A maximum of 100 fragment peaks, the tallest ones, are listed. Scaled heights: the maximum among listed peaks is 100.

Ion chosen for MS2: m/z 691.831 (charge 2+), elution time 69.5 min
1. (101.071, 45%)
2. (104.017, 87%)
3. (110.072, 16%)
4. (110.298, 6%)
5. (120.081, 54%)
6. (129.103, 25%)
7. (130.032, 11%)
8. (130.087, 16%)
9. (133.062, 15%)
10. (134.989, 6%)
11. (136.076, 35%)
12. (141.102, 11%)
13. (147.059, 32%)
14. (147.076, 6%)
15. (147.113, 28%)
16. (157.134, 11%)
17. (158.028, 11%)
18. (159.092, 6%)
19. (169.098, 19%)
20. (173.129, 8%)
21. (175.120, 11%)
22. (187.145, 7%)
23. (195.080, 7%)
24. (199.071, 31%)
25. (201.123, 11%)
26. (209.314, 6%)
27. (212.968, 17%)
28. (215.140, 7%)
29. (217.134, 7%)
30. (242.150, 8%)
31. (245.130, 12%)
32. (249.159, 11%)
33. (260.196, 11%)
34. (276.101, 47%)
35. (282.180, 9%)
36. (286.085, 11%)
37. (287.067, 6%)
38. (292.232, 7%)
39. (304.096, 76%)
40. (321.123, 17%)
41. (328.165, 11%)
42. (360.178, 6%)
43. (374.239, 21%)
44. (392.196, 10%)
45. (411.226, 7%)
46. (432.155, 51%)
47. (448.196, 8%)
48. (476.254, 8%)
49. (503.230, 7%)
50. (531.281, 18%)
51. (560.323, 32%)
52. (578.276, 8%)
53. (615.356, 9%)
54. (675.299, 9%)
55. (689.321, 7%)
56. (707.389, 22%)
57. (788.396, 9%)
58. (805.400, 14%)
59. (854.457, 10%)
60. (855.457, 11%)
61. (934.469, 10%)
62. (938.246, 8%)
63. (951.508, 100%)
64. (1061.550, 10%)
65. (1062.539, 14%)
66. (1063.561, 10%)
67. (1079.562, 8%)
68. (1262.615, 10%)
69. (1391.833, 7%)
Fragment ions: {"147.113": "y1+", "260.196": "y2+", "374.239": "y3+", "560.323": "y4+", "707.389": "y5+", "854.457": "y6+", "951.508": "y7+", "476.254": "y7++", "1079.562": "y8+", "304.096": "b2+", "432.155": "b3+", "129.103": "y1-H2O+", "130.087": "y1-NH3+", "934.469": "y7-NH3+", "1062.539": "y8-NH3+", "286.085": "b2-H2O+", "147.059": "a1+", "276.101": "a2+", "217.134": "int(PF-CO)", "245.130": "int(PF)", "392.196": "int(PFF)", "448.196": "int(FWN)", "578.276": "int(PFFW)", "805.400": "int(PFFWNI)", "101.071": "Q immonium", "120.081": "F immonium", "159.092": "W immonium", "855.457": "y6+ M+1"}
Assignment: C[+71.0371]EQPFFWNIK [secure, 99%]
Modifications: propionamide on C1 | Formula: C66H91N15O16S | Share of listed intensity explained: 57% | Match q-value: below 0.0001 | Protein: WD repeat and FYVE domain-containing protein 1 (WDFY1, Q2KIY3) | Organism: Bos taurus | Measured neutral mass: 1381.647 Da | Order not shown by the fragments: C1-E2

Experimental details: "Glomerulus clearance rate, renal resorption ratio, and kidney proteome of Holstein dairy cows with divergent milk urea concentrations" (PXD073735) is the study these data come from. The biological source of the sample is Bos taurus. Recorded for this sample: strain: German Holstein; material: kidney cortex and medulla; medium: total mixed ration, 15% crude protein. The digesting enzyme was trypsin. Instrument of acquisition: Q Exactive HF.